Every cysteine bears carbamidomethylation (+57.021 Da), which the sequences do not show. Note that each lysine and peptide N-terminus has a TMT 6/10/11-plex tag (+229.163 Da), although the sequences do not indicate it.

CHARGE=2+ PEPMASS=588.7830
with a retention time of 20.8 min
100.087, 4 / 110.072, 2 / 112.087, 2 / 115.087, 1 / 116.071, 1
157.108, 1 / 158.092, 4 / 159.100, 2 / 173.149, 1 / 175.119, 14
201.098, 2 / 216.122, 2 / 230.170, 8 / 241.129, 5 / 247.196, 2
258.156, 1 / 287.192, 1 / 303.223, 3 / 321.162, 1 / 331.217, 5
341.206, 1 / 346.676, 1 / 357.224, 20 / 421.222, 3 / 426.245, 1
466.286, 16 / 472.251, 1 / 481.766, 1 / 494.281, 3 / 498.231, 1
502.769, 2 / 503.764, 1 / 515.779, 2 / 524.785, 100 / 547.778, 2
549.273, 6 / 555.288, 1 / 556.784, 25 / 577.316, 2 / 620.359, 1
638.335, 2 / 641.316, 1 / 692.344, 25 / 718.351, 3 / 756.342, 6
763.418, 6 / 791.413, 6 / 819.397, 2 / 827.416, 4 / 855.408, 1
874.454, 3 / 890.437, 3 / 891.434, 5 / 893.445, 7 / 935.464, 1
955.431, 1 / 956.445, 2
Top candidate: TYM[Oxidation]DVM[Oxidation]R, confident
Modifications: oxidation on M3 and oxidation on M6 | Calculated mass: 1175.5518 Da | Explained intensity: 46% | Backbone bonds with an ion: 6 of 6 | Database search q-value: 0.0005 | Observed mass: 1175.551 Da | Order not fixed by the main ion series: none
Fragment matches: 175.119 is y1, 421.222 is y3, 331.217 is b1, 494.281 is b2, 641.316 is b3, 756.342 is b4, 855.408 is b5, 157.108 is y1-H2O, 158.092 is y1-NH3, 258.156 is y2-CH4SO, 357.224 is y3-CH4SO, 472.251 is y4-CH4SO, 577.316 is b3-CH4SO, 692.344 is b4-CH4SO, 791.413 is b5-CH4SO, 303.223 is a1, 466.286 is a2, 827.416 is a5, 556.784 is precursor-CH4SO^2, 112.087 is immonium R-NH3, 230.170 is whole tag

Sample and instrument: The sample was sourced from Rattus norvegicus. Digestion of the proteins employed trypsin. Spectra were acquired by HCD fragmentation; the instrument was Q Exactive.